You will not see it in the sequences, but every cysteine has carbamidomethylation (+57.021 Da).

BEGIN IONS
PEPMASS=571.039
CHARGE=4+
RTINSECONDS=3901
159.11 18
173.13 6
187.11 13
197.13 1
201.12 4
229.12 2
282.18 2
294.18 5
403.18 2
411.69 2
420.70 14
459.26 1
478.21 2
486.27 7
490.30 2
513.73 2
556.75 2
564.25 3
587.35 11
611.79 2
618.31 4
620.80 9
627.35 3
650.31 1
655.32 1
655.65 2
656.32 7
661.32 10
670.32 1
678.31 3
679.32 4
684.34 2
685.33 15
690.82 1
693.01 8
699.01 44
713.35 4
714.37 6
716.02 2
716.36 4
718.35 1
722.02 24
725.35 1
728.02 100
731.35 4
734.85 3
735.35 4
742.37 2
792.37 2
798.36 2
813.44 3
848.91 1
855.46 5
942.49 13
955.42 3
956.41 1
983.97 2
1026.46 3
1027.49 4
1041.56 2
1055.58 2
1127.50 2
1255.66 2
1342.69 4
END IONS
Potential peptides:
- VSLERLDLDLTADSQPPVFK + a calcium ion in place of two protons (+37.947 Da) (site open)	0.90
Organism: Homo sapiens
Fragment ions:
mz,ion
294.18,y2
197.13,y3(2+)
490.30,y4
587.35,y5
955.42,y8
478.21,y8(2+)
1026.46,y9
513.73,y9(2+)
1127.50,y10
564.25,y10(2+)
620.80,y11(2+)
678.31,y12(2+)
734.85,y13(2+)
792.37,y14(2+)
848.91,y15(2+)
618.31,y16(3+)
661.32,y17(3+)
699.01,y18(3+)
728.02,y19(3+)
187.11,b2
813.44,b7
1041.56,b9
611.79,y11-H2O(2+)
282.18,b3-H2O
731.35,b13-H2O(2+)
159.11,a2
173.13,SL-CO internal
201.12,SL internal
229.12,LD internal
486.27,SLER internal
735.35,y13(2+) iso1

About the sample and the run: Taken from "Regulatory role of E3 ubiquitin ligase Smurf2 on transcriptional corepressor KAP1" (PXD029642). Material from Homo sapiens was analysed. Experimental condition: strain: HEK293T; material: cells; genotype: FLAG-KAP1 overexpression. Enzyme used for proteolysis: trypsin. For these measurements the instrument was Q Exactive and fragmentation was done by HCD.